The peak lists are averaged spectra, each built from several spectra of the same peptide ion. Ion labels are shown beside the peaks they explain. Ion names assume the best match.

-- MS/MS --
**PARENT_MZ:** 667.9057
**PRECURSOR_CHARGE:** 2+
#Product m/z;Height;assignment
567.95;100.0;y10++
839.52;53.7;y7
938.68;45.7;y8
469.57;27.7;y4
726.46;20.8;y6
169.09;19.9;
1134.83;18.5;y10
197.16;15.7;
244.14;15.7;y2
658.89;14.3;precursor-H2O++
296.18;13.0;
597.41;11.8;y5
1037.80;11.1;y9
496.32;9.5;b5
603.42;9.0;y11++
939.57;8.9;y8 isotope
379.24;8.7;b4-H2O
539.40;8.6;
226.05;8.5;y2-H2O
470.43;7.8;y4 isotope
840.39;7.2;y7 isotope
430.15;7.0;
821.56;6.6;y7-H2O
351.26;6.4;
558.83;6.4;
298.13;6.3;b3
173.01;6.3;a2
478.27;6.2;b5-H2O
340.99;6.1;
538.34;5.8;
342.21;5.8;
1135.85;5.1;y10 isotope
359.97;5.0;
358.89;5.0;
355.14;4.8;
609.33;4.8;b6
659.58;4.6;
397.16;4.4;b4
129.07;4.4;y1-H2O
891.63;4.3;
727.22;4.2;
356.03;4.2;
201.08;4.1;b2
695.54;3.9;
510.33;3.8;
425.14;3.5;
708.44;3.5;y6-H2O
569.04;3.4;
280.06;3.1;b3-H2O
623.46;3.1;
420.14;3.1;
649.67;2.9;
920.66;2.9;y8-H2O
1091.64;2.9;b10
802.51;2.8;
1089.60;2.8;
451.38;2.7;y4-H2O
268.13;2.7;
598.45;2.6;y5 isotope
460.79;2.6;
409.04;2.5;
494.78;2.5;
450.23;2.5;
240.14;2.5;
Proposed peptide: EAPVVIEKPKPK
Confidence in the match: very high
Other possibilities: -
Modified residues: none
Explained intensity: 72%
Cleavages seen: 9 of 11
Protein: Protein TonB (tonB, P02929)
Position in protein: 84-95
Taxon: Escherichia coli

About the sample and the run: Biological source: Escherichia coli. Fragmented by HCD. The fragment scans are low resolution (about ±0.5 m/z).